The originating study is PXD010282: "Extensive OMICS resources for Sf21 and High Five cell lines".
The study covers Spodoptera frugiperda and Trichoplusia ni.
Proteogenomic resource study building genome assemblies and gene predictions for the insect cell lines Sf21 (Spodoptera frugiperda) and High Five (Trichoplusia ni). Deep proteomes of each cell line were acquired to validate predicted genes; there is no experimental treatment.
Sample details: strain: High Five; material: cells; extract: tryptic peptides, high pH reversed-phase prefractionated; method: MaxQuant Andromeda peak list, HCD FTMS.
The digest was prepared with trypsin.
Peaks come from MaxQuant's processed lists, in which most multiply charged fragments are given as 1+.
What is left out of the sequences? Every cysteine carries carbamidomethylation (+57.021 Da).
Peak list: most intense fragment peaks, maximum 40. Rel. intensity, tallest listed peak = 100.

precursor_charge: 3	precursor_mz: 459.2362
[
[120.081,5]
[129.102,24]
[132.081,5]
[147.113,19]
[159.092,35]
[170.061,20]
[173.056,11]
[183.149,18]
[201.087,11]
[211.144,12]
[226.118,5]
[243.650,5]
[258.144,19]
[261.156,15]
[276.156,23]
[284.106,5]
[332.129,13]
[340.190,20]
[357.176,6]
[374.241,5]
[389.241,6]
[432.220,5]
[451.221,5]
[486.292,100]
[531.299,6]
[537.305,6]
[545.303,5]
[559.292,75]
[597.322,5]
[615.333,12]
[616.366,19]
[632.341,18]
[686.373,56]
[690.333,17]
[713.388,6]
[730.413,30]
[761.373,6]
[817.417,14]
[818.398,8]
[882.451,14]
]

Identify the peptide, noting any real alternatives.
1. KMEAVMAEPLEK	almost certain, 99%

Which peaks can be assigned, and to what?
- 129.10: y1-H2O+
- 147.11: y1+
- 183.15: int(PL-CO)
- 201.09: int(EA)
- 211.14: int(PL)
- 243.65: y4++
- 258.14: y2-H2O+
- 276.16: y2+
- 332.13: int(MEA)
- 340.19: int(EPL)
- 389.24: y3+
- 486.29: y4+
- 531.30: a5+
- 559.29: b5+
- 597.32: y5-H2O+
- 615.33: y5+
- 686.37: y6+
- 690.33: b6+
- 761.37: b7+
- 817.42: y7+